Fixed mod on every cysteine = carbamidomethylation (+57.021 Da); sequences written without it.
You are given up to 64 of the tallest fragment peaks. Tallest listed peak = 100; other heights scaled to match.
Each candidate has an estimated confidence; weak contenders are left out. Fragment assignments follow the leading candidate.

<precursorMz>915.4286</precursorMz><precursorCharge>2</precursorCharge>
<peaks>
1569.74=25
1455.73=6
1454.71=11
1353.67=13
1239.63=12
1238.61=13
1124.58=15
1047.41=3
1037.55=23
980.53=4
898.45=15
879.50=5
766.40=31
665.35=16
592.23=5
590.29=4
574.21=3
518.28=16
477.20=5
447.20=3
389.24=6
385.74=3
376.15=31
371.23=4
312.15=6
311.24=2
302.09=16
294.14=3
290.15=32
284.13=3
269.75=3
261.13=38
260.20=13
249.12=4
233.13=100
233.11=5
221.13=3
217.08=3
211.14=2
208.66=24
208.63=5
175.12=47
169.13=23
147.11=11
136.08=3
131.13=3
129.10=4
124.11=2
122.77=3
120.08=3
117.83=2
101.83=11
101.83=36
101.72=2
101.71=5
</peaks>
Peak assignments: {"immonium F": 120.08, "y1-18": 129.10, "y1": 147.11, "internal-DT": 217.08, "internal-TF-28": 221.13, "a2": 233.13, "internal-TF": 249.12, "y2": 260.20, "b2": 261.13, "b3-64": 312.15, "y3-18": 371.23, "b3": 376.15, "y3": 389.24, "b4": 477.20, "y4": 518.28, "b5-18": 574.21, "b5": 592.23, "y5": 665.35, "y6": 766.40, "y7": 879.50, "y8": 980.53, "y9": 1037.55, "b10-17": 1047.41, "y10": 1124.58, "y11": 1238.61, "y12": 1353.67, "y13": 1454.71, "y14": 1569.74}
Proposed peptides: {"M[Oxidation]IDTDNSGTITFEELK": "almost certain, 99%"}
PTMs: oxidation on M1
Chemical formula: C77H124N18O31S
Intensity explained: 60%
Bonds covered: 14 of 15
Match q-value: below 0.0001
Observed mass: 1828.843 Da
Stretches of unproven order: M1-I2

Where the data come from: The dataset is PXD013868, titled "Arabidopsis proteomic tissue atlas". The sample was taken from Arabidopsis thaliana. The sample: strain: Columbia-0; genotype: wild type. Protease used: trypsin. Spectra were recorded on Q Exactive HF using HCD fragmentation.